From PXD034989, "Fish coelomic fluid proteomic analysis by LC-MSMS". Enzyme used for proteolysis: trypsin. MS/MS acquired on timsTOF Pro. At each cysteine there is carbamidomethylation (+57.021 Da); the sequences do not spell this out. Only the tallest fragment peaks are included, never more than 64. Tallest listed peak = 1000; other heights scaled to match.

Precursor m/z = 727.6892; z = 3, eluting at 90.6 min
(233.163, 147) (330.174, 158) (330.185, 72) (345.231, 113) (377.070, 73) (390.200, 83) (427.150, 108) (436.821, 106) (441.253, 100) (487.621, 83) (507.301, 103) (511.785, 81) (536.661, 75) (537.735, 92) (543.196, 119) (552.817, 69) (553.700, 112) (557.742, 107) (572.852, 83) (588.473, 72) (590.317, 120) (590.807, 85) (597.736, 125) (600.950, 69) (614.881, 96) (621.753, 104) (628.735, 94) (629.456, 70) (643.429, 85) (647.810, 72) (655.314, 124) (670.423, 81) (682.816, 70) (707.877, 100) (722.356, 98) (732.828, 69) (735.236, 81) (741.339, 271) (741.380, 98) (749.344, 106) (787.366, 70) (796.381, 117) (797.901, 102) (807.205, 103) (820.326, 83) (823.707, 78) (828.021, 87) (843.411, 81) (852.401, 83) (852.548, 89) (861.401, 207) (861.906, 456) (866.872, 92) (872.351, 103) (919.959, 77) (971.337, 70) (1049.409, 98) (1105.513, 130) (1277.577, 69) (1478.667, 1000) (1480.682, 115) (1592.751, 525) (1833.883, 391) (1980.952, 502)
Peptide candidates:
  VTFLELPEFFDHGSMINGK, probability 0.90
Chemical formula: C101H149N23O29S | Calculated monoisotopic mass: 2180.0612 Da | Share of listed intensity explained: 28% | Bonds covered: 6 of 18 | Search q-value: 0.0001 | Measured neutral mass: 2180.046 Da | Order not shown by the fragments: V1-T2, L4-E5, P7-F9, F10-D11, H12-K19
Explained peaks:
y13 1478.667
y17 1980.952
y16 1833.883
y10 1105.513
b5 590.317
y14++ 796.381
FLE internal 390.200
y8 843.411